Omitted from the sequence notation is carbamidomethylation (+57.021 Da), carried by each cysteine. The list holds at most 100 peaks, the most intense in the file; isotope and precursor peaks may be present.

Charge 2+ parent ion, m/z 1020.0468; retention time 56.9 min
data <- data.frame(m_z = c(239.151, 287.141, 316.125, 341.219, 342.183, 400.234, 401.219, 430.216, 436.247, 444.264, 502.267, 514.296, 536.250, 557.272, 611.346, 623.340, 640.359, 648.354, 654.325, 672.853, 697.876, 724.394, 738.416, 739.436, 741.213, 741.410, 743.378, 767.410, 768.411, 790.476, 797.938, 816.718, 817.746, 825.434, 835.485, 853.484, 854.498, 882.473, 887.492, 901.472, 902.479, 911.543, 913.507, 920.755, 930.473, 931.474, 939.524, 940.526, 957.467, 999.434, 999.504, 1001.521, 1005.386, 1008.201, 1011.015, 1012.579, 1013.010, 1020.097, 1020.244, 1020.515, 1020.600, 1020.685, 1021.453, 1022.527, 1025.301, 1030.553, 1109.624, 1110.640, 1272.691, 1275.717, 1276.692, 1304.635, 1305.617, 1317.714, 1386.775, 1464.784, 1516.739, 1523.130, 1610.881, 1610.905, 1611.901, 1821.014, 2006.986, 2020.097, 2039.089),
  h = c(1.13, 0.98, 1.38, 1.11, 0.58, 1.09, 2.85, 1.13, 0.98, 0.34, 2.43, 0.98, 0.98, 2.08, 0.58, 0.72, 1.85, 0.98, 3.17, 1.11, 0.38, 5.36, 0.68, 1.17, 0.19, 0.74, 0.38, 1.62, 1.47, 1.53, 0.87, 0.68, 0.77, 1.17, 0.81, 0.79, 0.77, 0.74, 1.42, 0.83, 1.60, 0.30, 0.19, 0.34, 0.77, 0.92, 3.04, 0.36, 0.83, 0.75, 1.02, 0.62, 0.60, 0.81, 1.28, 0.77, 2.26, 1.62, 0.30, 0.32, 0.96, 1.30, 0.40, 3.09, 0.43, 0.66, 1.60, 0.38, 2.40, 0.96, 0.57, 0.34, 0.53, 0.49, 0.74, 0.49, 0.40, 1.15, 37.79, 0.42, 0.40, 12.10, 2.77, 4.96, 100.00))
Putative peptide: MSPIPQIYVASKPPSAPQK
Assignment confidence: highly likely
Modified residues: none | Error: -6.4 ppm | Matched intensity: 72% | Backbone bonds with an ion: 7 of 18 | Neutral mass: 2038.079 Da | Order not shown by the fragments: M1-S2, P3-I4, P5-Q6, V9-A10, S11-K12, P13-K19
Matched peaks:
- 502.267: internal PQIY
- 654.325: b6
- 697.876: b13-H2O^2+
- 724.394: y7
- 767.410: b7
- 768.411: b7 M+1
- 825.434: b16-H2O^2+
- 853.484: y16-H2O^2+
- 902.479: a8
- 930.473: b8
- 939.524: y9
- 940.526: y9 M+1
- 1109.624: y11
- 1272.691: y12
- 1610.881: y15
- 1821.014: y17
- 2039.089: precursor

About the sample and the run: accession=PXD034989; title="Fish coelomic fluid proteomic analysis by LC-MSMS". Proteins were cut into peptides with trypsin. Data were collected on timsTOF Pro.